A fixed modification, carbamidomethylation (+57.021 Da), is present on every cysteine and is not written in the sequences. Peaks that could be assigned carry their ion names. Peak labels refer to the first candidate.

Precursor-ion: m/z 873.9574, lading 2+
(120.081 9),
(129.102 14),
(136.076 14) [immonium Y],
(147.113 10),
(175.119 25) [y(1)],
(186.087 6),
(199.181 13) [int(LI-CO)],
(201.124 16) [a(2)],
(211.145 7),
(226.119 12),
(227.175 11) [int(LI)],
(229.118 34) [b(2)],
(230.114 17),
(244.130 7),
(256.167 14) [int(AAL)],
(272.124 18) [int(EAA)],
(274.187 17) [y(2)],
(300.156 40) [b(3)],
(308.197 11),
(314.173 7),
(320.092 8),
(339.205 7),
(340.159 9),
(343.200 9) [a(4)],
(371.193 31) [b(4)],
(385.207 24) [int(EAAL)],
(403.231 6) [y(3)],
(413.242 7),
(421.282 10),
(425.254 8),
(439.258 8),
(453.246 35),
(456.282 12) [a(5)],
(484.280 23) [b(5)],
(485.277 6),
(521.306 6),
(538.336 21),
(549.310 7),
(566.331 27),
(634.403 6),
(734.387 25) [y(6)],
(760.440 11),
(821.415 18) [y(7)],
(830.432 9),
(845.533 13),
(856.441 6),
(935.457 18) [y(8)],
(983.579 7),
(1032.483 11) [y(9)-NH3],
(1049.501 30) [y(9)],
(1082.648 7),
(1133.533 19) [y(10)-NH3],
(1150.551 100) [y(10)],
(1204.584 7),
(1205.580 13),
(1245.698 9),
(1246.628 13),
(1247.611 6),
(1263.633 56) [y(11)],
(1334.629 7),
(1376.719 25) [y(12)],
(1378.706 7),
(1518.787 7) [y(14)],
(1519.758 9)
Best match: VEAALITNNSPYAEVR, 99%
Modified residues: none; Elemental formula: C76H123N21O26; Monoisotopic mass: 1745.8948 Da; Precursor mass error: +3.1 ppm; Bonds covered: 12 of 15; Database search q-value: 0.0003; Neutral mass: 1745.900 Da

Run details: Biological source: Sporothrix sp. Digestion protease: trypsin. How were the spectra acquired? On Orbitrap Exploris 480, using HCD.